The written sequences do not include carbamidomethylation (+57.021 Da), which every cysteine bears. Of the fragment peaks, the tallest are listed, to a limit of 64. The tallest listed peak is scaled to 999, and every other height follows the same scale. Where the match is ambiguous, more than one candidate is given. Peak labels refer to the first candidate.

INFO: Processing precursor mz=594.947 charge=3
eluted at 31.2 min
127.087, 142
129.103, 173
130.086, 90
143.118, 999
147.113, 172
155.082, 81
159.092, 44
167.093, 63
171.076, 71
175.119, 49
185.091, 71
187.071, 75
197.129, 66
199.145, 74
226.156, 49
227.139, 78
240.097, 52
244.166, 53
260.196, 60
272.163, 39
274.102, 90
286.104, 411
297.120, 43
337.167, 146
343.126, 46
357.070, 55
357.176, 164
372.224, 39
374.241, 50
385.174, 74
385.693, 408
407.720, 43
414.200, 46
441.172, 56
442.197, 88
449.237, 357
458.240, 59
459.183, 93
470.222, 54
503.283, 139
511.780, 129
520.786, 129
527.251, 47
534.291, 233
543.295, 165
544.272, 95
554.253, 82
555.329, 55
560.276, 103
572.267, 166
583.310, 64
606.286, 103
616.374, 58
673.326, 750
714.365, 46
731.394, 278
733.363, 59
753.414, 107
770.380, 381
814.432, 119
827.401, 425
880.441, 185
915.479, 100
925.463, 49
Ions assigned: {"175.119": "y1+ +R", "560.276": "y6+", "673.326": "y7+ +P[Oxidation]", "337.167": "y7++", "770.380": "y8+ +P", "385.693": "y8++", "827.401": "y9+ +G", "414.200": "y9++", "606.286": "y13++", "274.102": "b3+ +SGE", "459.183": "b5+ +QG", "572.267": "b6+ +I", "441.172": "b5-H2O+", "554.253": "b6-H2O+", "544.272": "a6+", "286.104": "int P[Oxidation]GD", "385.174": "int P[Oxidation]GDV"}
Top hit: SGEQGIP[Oxidation]GDVGPP[Oxidation]GSSGPR - 35%
Neutral mass: 1781.819 Da

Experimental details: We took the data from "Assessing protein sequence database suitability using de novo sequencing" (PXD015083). The study evaluates automated de novo peptide sequencing as a way to judge whether tandem mass spectra contain peptide spectra and whether a protein sequence database suits a sample from unsequenced species or mixed communities. Various samples were analysed, including human cells, nematodes, insects, cave bear bone, fish hydrogel and glacial silt; this run is the ampullae of Lorenzini hydrogel from a little skate. The sample: organism: Leucoraja erinacea (little skate); material: ampullae of Lorenzini hydrogel; extract: tryptic digest, MCX solid phase extraction. The digestion used trypsin. MS/MS fragmentation: HCD.